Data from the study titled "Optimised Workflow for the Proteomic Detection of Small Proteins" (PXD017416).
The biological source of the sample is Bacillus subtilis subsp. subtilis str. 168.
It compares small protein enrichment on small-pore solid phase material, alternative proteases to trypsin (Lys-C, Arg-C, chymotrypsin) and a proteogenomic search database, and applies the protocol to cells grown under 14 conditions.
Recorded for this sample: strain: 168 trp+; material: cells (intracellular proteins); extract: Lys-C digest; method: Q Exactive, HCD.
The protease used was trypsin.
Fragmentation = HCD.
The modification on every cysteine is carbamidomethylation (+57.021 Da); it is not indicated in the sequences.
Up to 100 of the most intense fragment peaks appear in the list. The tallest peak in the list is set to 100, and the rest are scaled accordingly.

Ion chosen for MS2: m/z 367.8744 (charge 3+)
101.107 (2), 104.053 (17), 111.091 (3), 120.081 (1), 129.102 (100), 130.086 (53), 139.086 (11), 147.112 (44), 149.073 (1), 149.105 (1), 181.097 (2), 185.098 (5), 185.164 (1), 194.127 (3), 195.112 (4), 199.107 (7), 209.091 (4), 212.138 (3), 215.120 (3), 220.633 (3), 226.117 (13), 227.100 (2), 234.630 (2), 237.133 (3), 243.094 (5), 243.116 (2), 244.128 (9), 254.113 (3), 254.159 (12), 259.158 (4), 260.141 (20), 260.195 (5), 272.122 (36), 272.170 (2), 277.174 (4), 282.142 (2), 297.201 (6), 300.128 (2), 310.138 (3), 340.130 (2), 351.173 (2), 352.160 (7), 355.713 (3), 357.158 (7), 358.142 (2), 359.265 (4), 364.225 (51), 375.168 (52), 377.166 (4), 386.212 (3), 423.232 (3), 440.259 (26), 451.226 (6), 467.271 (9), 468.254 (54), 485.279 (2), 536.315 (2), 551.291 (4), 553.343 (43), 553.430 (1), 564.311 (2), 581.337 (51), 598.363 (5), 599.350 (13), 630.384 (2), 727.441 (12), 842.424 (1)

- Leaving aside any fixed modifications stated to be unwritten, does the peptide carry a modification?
  None.

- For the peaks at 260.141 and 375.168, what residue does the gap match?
  Taking the difference yields 115.027, in agreement with aspartate (D), residue mass 115.027.

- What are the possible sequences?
  MKDPRDVLK
Confidence: very strong, 99%

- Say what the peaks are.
  immonium K (101.107); immonium M (104.053); y1-H2O (129.102); y1-NH3 (130.086); y1 (147.112); b2-NH3 (243.116); b2 (260.141); y2 (260.195); y6-NH3++ (355.713); b3-H2O (357.158); b3-NH3 (358.142); y3 (359.265); y6++ (364.225); b3 (375.168); internal PRDV (468.254); internal PRDVL (581.337); y5 (630.384); y6 (727.441); b7 (842.424)

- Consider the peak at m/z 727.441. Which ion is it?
  The ion y6 accounts for m/z 727.441: the last 6 residues (PRDVLK), charge 1+.

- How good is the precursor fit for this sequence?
  Error +0.1 ppm vs. calculated m/z 367.8743.